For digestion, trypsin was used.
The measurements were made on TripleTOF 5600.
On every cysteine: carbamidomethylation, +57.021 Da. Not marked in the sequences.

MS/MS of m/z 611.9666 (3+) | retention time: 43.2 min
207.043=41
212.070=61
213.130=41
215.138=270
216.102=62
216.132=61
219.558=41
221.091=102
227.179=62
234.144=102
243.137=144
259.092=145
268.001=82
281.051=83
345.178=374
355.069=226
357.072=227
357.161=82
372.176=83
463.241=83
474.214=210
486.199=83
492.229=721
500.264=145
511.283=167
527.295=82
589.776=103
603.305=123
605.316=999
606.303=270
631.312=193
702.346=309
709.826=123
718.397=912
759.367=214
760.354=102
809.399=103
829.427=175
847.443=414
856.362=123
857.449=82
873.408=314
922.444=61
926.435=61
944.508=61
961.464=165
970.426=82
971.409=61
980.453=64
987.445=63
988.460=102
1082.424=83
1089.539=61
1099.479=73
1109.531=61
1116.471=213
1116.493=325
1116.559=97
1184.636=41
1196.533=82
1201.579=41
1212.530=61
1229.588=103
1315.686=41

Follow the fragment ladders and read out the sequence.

Converting the precursor at m/z 611.9666 (3+) to neutral mass gives 1832.878 Da.

y-ion ladder, read starting at the C-terminus, from H2O plus a proton (19.018):
y2 234.144: +215.126 = possibly K + S
y4 492.229: +258.085 = tentatively E + E
y5 605.316: +113.087 = L/I
y6 718.397: +113.081 = L/I
y7 847.443: +129.046 = E
Last y ion to whole peptide (MH+): 986.44 = a stretch that the mass alone does not identify

b fragments, read from the N-terminus, starting with one proton (1.007):
b? 500.264: +499.257 = a stretch that the mass alone does not identify
b? 631.312: +131.048 = M
b? 702.346: +71.034 = A
b? 759.367: +57.021 = G
b? 873.408: +114.041 = N
b? 987.445: +114.037 = N
b? 1116.493: +129.048 = E
b? 1229.588: +113.095 = L/I

These steps get as far as <499.257>MAGNNELL<258.085><215.126>, leaving the gaps open. Leu and Ile weigh the same, so both are written L.

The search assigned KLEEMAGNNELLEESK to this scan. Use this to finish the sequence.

499.257 = KLEE (calculated 499.264)
258.085 = EE (calculated 258.085)
215.126 = SK (calculated 215.127)
Total: 1832.883 Da calculated, 1832.878 Da from the precursor.

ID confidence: firm, 99%
What each peak is: 234.14 = y2, 492.23 = y4, 605.32 = y5, 718.40 = y6, 847.44 = y7, 961.46 = y8, 500.26 = b4, 631.31 = b5, 702.35 = b6, 759.37 = b7, 873.41 = b8, 987.45 = b9, 1116.49 = b10, 1229.59 = b11, 216.13 = y2-H2O, 345.18 = y3-H2O, 474.21 = y4-H2O, 829.43 = y7-H2O, 970.43 = b9-NH3, 1099.48 = b10-NH3, 1201.58 = a11, 606.30 = prec-NH3+++, 259.09 = internal EE, 372.18 = internal LEE